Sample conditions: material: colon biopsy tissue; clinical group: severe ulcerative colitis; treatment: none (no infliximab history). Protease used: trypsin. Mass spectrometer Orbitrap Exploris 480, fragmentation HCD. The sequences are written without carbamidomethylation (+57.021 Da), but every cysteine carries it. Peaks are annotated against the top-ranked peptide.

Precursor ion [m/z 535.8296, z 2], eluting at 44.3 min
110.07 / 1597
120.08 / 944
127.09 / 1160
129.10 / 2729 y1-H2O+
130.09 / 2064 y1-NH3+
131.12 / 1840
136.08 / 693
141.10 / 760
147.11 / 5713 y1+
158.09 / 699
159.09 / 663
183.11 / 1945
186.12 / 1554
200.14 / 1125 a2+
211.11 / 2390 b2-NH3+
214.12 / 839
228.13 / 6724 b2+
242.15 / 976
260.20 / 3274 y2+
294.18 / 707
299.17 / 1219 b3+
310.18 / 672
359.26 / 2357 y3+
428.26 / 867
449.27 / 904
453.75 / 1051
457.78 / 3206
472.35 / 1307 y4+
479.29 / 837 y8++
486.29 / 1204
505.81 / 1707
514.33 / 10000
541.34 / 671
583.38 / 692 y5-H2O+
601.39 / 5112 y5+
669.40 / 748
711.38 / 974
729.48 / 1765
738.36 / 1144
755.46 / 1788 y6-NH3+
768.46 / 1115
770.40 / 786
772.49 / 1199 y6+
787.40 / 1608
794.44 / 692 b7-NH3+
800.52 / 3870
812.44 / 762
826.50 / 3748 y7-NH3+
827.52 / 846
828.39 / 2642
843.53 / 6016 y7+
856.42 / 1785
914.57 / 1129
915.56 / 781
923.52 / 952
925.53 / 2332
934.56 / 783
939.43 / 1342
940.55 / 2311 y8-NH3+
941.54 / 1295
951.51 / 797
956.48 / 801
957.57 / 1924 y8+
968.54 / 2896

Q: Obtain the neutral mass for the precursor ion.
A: First m/z − 1.00728, then × 2: 1069.645 Da.

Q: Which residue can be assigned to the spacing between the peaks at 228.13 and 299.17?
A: Peak-to-peak difference 71.04; matches alanine (A), residue mass 71.04.

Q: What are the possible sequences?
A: LNAK[Carbamyl]EIVLK (0.90)

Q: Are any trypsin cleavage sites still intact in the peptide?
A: Count: 0.